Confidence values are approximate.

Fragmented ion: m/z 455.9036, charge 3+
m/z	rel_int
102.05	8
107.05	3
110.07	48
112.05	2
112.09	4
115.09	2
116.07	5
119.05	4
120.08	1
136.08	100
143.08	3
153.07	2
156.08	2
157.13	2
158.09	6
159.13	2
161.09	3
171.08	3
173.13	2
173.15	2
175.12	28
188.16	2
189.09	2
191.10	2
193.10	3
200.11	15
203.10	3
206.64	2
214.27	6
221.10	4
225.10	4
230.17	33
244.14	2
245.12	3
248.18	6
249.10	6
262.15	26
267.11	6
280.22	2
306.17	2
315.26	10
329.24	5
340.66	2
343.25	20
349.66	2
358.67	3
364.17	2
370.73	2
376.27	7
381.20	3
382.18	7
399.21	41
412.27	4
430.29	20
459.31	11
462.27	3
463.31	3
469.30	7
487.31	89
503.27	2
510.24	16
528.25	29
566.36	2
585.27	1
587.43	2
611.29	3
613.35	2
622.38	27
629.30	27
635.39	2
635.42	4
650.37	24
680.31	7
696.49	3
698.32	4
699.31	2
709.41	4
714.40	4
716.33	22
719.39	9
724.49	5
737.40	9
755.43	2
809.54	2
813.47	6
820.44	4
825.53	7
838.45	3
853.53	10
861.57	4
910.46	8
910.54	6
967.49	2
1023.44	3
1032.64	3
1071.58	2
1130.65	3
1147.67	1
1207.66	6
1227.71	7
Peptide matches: {"[TMT6plex]-ISGYSTEHSR": "99%"}
Modifications: a TMT 6/10/11-plex tag on the N-terminus
Calculated mass: 1364.6887 Da
Error: +0.2 ppm
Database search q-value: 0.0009
Taxon: Homo sapiens
Precursor neutral mass: 1364.689 Da
Peak annotations:
102.05: E immonium
110.07: H immonium
112.09: R-NH3 immonium
136.08: Y immonium
158.09: y1-NH3
161.09: int ST-CO
171.08: int ST-H2O
175.12: y1
189.09: int ST
191.10: y3-H2O++
200.11: y3++
225.10: int HS
230.17: intact tag
244.14: y2-H2O
245.12: y2-NH3
249.10: int EH-H2O
262.15: y2
267.11: int EH
315.26: a1
343.25: b1
349.66: y6-H2O++
358.67: y6++
381.20: y3-H2O
382.18: y3-NH3
399.21: y3
412.27: b2-H2O
430.29: b2
459.31: a3
469.30: b3-H2O
487.31: b3
510.24: y4-H2O
528.25: y4
611.29: y5-H2O
622.38: a4
629.30: y5
650.37: b4
698.32: y6-H2O
699.31: y6-NH3
709.41: a5
716.33: y6
719.39: b5-H2O
737.40: b5
820.44: b6-H2O
838.45: b6
967.49: b7
1023.44: y9

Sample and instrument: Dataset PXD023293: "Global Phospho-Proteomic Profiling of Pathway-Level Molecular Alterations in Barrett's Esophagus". Sampled organism(s): Homo sapiens. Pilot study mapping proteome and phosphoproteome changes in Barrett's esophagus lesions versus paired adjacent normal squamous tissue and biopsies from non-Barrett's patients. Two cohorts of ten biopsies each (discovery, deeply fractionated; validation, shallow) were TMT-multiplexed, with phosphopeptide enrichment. Experimental condition: material: esophageal biopsy; multiplexed: Barrett's esophagus, paired adjacent normal and non-Barrett's control biopsies. The proteins had been digested by trypsin. Source instrument: Q Exactive HF-X. Charge deconvolution was applied to those fragments whose charge was readable.